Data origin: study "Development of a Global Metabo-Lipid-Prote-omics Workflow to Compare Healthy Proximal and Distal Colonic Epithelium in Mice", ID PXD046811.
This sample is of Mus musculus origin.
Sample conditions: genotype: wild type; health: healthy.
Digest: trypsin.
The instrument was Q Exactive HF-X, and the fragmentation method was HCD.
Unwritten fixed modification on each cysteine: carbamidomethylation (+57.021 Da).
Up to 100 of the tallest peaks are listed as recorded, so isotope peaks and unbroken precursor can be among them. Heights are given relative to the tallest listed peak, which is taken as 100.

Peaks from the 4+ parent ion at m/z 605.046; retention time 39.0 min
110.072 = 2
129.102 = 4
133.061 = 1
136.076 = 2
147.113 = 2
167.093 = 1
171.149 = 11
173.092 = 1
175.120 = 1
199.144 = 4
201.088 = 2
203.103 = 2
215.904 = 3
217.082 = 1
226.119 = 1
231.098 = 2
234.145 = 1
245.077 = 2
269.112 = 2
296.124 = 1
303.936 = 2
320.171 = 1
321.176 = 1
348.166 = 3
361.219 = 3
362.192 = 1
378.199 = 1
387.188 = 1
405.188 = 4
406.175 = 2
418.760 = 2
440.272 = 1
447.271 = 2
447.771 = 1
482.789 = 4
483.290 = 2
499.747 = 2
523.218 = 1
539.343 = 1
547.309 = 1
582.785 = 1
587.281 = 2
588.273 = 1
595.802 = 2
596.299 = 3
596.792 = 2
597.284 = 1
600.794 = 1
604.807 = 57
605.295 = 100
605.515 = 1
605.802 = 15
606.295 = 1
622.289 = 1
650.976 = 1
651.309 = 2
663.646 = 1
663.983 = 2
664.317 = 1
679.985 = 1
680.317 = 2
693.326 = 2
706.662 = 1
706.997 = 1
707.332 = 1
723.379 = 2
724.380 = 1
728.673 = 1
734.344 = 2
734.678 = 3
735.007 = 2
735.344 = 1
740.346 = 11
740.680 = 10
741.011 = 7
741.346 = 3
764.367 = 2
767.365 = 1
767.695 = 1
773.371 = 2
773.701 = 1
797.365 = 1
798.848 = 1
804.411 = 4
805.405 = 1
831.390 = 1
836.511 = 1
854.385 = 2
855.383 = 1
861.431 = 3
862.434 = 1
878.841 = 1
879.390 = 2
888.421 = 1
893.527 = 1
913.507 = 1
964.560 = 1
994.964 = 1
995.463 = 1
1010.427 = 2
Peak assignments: y(2) +SY 269.112, y(3) +H 406.175, y(6) +SSI 693.326, y(10)++ 582.785, y(17)++ 994.964, y(17)+++ 663.646, y(18)+++ +E 706.662, y(19)+++ +T 740.346, y(20)+++ +V 773.371, b(2) +VV 199.144, y(5)-H2O 588.273, b(7)-NH3++ 378.199, a(2) 171.149, p-NH3++++ 600.794, imm(H) 110.072, imm(Y) 136.076, y(17)+++ isotope 663.983, y(17)+++ 2nd isotope 664.317, y(18)+++ isotope 706.997, y(18)+++ 2nd isotope 707.332, y(19)+++ isotope 740.680, y(19)+++ 2nd isotope 741.011, y(19)+++ 3rd isotope 741.346, y(20)+++ isotope 773.701, y(17)++ isotope 995.463
Potential peptides:
1) VVTESQKEQHSDLDKSSIHSY	strong, 90%
Modified residues: none | Calculated monoisotopic mass: 2416.1506 Da | Cleavages seen: 8 of 20 | Protein: Peripherin (Prph, P15331) | Position in protein: 455-475 | Precursor neutral mass: 2416.155 Da